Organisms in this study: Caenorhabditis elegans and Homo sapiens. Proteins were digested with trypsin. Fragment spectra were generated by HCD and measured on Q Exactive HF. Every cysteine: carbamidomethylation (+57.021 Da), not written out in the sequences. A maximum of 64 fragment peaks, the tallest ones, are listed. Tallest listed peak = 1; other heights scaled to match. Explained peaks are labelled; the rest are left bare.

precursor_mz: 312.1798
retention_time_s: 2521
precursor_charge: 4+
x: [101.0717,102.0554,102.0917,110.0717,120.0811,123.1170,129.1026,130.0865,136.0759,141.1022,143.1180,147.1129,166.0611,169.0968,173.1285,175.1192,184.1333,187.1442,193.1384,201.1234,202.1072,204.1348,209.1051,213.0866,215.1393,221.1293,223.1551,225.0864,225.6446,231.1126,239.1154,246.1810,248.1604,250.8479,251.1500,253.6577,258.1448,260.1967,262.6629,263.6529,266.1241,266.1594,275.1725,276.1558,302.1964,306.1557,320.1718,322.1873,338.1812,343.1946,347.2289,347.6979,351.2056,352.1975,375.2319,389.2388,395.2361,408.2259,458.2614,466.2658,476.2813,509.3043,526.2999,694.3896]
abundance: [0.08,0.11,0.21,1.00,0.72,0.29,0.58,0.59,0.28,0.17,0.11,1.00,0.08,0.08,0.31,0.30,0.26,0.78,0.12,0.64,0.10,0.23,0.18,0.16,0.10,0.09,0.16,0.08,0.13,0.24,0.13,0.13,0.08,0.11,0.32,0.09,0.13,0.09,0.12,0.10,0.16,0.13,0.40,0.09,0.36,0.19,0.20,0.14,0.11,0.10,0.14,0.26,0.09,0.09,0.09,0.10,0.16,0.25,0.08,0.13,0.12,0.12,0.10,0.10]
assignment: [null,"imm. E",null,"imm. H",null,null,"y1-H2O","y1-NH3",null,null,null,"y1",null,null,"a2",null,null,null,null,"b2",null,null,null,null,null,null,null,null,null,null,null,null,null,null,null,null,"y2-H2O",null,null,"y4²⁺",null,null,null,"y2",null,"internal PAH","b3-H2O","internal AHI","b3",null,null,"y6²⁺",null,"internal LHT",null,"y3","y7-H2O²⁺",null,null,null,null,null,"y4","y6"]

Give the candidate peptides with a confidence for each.
SLHTIPAHIEK (prob. 0.99)